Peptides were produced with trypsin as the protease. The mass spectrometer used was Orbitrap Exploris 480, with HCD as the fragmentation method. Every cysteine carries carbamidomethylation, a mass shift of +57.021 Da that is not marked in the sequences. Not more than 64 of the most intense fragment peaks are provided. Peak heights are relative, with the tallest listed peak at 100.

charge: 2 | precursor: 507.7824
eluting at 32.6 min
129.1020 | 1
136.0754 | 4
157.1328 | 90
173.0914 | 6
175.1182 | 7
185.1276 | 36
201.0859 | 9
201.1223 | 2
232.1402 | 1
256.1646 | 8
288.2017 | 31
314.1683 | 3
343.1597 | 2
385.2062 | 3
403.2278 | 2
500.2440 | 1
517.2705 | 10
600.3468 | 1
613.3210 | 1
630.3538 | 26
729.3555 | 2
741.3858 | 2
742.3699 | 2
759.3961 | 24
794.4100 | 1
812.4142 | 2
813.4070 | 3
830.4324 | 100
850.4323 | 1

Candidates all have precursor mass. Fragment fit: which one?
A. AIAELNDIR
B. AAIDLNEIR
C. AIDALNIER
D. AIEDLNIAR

Candidate A, AIAELNDIR. Per candidate, the matched b and y ions number 10 for A, 4 for B, 3 for C and 4 for D.

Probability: 99%
Labelled peaks: 175.1182 = y1, 288.2017 = y2, 403.2278 = y3, 517.2705 = y4, 630.3538 = y5, 759.3961 = y6, 830.4324 = y7, 185.1276 = b2, 256.1646 = b3, 385.2062 = b4, 500.2440 = y4-NH3, 741.3858 = y6-H2O, 742.3699 = y6-NH3, 813.4070 = y7-NH3, 157.1328 = a2, 173.0914 = int AE-CO, 201.0859 = int AE, 314.1683 = int IAE, 343.1597 = int LND